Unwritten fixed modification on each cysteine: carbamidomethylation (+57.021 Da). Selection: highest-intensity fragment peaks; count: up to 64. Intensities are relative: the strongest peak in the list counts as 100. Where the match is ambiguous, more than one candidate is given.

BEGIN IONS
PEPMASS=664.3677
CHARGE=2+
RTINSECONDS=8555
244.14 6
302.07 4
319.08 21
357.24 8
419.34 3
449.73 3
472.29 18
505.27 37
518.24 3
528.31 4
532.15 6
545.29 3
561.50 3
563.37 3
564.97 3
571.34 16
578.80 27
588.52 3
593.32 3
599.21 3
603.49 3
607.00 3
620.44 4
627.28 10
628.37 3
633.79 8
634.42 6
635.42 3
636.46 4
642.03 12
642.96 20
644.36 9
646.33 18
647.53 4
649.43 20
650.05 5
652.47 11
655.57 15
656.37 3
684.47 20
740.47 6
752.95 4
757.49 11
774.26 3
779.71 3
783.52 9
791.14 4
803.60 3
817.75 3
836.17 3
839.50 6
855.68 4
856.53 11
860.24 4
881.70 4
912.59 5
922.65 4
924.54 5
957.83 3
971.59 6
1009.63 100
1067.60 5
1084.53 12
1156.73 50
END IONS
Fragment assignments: 244.14 (y2+), 302.07 (b2-NH3+), 319.08 (b2+), 357.24 (y3+), 472.29 (y4+), 505.27 (y9++), 528.31 (b4-NH3+), 545.29 (b4+), 571.34 (y5+), 578.80 (y10++), 627.28 (b5-NH3+), 628.37 (b5-NH3+ 13C), 644.36 (b5+), 655.57 (precursor-H2O++), 684.47 (y6+), 740.47 (b6-NH3+), 757.49 (b6+), 783.52 (y7+), 839.50 (b7-NH3+), 856.53 (b7+), 912.59 (y8+), 971.59 (b8+), 1009.63 (y9+), 1067.60 (b9-NH3+), 1084.53 (b9+), 1156.73 (y10+)
Likeliest peptide: (carb)-QFPEVLVDLPK
Probability: 0.85
Other candidates: something else, 0.15
Mods: carbamylation on the N-terminus
Chemical formula: C62H98N14O18
Calculated mass: 1326.7184 Da
Precursor error: +1.9 ppm
Cleavages seen: 9 of 10
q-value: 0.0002
Source protein: Uncharacterized isomerase YfhB (yfhB, O31570)
Position in protein: 183-193
Organism: Bacillus subtilis
Neutral mass: 1326.721 Da
Residues whose order the peaks leave open: P10-K11

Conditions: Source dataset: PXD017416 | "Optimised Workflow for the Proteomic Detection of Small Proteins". The origin of the sample is Bacillus subtilis subsp. subtilis str. 168. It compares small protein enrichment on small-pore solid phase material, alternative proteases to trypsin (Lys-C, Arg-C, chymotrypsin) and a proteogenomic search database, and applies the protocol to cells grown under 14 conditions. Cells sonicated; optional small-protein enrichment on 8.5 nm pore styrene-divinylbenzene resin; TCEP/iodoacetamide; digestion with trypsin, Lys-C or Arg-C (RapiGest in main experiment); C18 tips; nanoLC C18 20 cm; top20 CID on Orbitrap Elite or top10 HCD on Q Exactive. The sample: strain: 168 trp+; material: cells; extract: Lys-C digest; method: LTQ Orbitrap Elite, CID. Enzymatic digestion was performed using trypsin. The fragments were produced by CID. MS2 resolution: low (0.5 m/z tolerance).